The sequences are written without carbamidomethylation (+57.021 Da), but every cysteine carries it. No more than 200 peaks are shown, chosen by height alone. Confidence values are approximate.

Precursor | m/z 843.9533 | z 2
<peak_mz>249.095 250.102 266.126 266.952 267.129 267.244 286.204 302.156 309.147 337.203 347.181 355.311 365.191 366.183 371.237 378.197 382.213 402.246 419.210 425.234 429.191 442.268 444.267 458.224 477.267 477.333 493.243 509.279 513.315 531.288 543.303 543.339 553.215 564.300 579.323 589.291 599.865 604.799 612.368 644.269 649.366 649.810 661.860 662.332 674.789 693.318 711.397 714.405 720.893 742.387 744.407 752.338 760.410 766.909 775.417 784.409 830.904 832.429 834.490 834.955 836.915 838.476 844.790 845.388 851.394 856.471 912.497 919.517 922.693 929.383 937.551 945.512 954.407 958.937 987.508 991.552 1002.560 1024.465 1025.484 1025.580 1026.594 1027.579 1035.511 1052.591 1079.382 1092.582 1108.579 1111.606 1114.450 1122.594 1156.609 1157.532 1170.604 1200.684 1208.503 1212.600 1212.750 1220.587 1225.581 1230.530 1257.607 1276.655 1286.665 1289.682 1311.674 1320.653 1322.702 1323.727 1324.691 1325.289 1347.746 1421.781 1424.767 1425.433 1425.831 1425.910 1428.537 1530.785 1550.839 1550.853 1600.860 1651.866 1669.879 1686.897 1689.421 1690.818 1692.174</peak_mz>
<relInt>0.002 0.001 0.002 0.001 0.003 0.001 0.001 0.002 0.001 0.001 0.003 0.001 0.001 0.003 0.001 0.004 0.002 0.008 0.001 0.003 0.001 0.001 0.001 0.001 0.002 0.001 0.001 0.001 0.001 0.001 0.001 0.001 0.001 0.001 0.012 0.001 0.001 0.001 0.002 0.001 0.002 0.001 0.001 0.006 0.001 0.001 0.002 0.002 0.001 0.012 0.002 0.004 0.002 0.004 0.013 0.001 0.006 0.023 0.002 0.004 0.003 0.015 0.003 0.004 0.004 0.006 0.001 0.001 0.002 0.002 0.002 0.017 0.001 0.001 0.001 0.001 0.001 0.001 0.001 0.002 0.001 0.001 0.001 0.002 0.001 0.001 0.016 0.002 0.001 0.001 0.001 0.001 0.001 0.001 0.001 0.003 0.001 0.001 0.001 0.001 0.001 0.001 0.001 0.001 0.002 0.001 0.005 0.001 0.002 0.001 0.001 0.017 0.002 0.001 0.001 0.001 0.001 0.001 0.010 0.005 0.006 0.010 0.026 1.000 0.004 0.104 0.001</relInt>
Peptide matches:
1) HQVK(hib)YLGLMENLR, probability 40%
Assignments:
  402.246 y3 +NLR
  531.288 y4 +E
  662.332 y5 +M
  775.417 y6 +L
  832.429 y7 +G
  945.512 y8 +L
  1108.579 y9 +Y
  1322.702 y10 +K(hib)
  661.860 y10^2
  1421.781 y11 +V
  711.397 y11^2
  266.126 b2 +HQ
  365.191 b3 +V
  579.323 b4 +K(hib)
  742.387 b5 +Y
  912.497 b7 +LG
  1025.580 b8 +L
  1156.609 b9 +M
  766.909 y12-NH3^2
  249.095 b2-NH3
  347.181 b3-H2O
  834.955 prec-H2O^2
  1686.897 prec

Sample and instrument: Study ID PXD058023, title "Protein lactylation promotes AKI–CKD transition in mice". The material is from Mus musculus. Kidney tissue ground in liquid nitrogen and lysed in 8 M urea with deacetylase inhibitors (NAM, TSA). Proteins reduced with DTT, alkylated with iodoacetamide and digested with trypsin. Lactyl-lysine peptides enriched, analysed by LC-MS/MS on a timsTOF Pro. Recorded for this sample: material: kidney. Cleavage enzyme: trypsin. Mass spectrometer used: timsTOF Pro. The peak lists were processed by MaxQuant, which moves fragments of known charge to their 1+ m/z.